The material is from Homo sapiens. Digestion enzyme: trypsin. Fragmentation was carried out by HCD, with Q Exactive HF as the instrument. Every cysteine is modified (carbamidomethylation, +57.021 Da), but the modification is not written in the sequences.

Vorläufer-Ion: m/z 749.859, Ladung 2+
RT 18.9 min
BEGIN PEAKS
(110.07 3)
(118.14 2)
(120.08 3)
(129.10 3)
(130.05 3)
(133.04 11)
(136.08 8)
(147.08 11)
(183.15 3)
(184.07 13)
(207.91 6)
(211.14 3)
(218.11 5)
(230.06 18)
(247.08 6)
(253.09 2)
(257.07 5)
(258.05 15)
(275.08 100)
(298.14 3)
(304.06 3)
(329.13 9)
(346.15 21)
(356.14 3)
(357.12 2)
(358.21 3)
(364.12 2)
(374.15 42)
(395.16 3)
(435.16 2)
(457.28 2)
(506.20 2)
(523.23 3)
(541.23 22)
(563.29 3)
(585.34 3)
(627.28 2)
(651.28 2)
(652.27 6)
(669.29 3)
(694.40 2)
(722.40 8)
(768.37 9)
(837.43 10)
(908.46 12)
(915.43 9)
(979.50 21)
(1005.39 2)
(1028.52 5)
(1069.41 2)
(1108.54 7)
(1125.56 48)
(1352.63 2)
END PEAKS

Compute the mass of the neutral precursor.
M = (m/z − 1.00728) × 2 = 1497.703 Da.

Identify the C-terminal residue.
Residue: glutamine (Q).

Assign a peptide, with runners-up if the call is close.
#1 CNVPLFVQHDAAQ	99%

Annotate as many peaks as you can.
110.07,immonium H
120.08,immonium F
130.05,y1-NH3
133.04,a1
147.08,y1
183.15,PL-CO internal
211.14,PL internal
218.11,y2
247.08,a2
253.09,HD internal
257.07,b2-H2O
258.05,b2-NH3
275.08,b2
346.15,a3
356.14,b3-H2O
357.12,b3-NH3
358.21,PLF internal
374.15,b3
395.16,HDAA internal
457.28,VPLF internal
523.23,y5-H2O
541.23,y5
563.29,y10 2+
585.34,PLFVQ internal
651.28,y6-H2O
652.27,y6-NH3
669.29,y6
722.40,PLFVQH internal
768.37,y7
915.43,y8
1028.52,y9
1108.54,y10-NH3
1125.56,y10
1352.63,b12

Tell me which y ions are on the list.
y1, y2, y5, y6, y7, y8, y9 and y10.

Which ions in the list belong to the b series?
b2, b3 and b12.